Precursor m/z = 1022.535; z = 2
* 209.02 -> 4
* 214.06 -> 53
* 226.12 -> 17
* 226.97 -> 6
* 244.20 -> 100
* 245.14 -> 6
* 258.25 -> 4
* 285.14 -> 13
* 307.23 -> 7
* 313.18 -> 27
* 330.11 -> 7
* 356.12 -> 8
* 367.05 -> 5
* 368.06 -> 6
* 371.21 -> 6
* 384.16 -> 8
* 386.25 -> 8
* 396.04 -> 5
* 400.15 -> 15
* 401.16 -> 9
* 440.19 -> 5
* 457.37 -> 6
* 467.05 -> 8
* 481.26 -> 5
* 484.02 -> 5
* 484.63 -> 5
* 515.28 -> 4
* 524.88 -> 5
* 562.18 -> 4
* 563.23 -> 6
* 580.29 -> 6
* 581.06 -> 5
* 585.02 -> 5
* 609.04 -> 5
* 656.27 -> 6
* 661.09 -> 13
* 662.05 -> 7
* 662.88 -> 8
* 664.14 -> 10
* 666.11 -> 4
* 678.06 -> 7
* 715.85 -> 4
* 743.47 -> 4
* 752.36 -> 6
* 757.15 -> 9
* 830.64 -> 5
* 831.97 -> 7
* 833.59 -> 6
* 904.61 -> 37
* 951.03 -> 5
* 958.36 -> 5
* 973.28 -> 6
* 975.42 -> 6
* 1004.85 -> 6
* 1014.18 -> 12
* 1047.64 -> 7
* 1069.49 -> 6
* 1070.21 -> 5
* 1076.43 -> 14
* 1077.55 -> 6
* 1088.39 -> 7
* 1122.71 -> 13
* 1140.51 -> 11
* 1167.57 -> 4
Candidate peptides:
1) VNVATIDGK(+70.04)TAPEYDGVPK	90%
Chemical formula: C91H146N22O31; Explained intensity: 56%; Backbone bonds with an ion: 9 of 18; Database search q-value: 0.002; Protein: Major biofilm matrix component (tasA, P54507); Taxon: Bacillus subtilis; Observed mass: 2043.055 Da
Assigned peaks:
ion	m/z
y(2)	244.20
b(2)	214.06
y(8)	904.61
b(3)	313.18
y(2)-H2O	226.12
y(4)	400.15
y(10)	1076.43
b(11)-H2O	1122.71
a(3)	285.14
b(11)	1140.51
a(4)	356.12
b(4)	384.16
b(6)-H2O	580.29
y(9)	975.42
b(10)	1069.49
y(10) isotope	1077.55
b(8)-H2O	752.36
b(4)-NH3	367.05
y(9)-NH3	958.36
y(5)	515.28

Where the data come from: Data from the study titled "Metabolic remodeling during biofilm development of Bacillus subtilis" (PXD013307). Organism of origin: Bacillus subtilis subsp. subtilis NCIB 3610 = ATCC 6051 = DSM 10. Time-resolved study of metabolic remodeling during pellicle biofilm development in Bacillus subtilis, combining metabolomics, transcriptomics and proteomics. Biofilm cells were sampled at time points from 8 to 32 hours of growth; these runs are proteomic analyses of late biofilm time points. Experimental condition: strain: NCIB 3610; material: pellicle biofilm cells; time: 28 h. Protease used: trypsin. Note that fragmentation was by HCD. Fragments were measured at unit resolution, so match them within 0.5 m/z.